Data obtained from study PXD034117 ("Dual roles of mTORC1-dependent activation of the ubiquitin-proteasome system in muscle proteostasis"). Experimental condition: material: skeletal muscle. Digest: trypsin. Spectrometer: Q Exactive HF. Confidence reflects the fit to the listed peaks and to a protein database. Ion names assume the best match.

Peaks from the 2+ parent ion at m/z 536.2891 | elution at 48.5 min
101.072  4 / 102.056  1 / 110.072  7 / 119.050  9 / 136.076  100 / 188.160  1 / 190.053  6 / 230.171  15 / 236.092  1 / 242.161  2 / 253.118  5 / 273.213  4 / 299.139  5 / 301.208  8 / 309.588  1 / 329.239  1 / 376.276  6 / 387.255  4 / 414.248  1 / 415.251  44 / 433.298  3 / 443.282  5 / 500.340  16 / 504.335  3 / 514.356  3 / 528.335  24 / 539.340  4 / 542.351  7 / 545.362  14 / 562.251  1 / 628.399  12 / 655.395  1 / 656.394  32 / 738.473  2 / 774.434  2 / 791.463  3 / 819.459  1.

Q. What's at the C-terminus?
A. Alanine [A].

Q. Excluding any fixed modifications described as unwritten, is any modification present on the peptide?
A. Yes, it carries a TMT 6/10/11-plex tag on the N-terminus.

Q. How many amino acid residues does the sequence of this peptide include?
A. The peptide is 7 residues long.

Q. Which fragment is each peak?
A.
- 101.07: immonium Q
- 136.08: immonium Y
- 230.17: cleaved tag
- 253.12: y2
- 273.21: a1
- 301.21: b1
- 387.26: a2
- 415.25: b2
- 500.34: a3
- 528.34: b3
- 628.40: a4
- 656.39: b4
- 791.46: a5
- 819.46: b5

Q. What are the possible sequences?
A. [TMT6plex]-ANLQYYA, probability 0.95

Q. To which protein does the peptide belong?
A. 26S proteasome regulatory subunit 6A (Psmc3, O88685), residues 436 to 442.

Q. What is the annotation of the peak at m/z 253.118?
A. m/z 253.118 represents y2, namely the last 2 residues (YA), charge 1+.

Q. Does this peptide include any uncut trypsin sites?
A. No.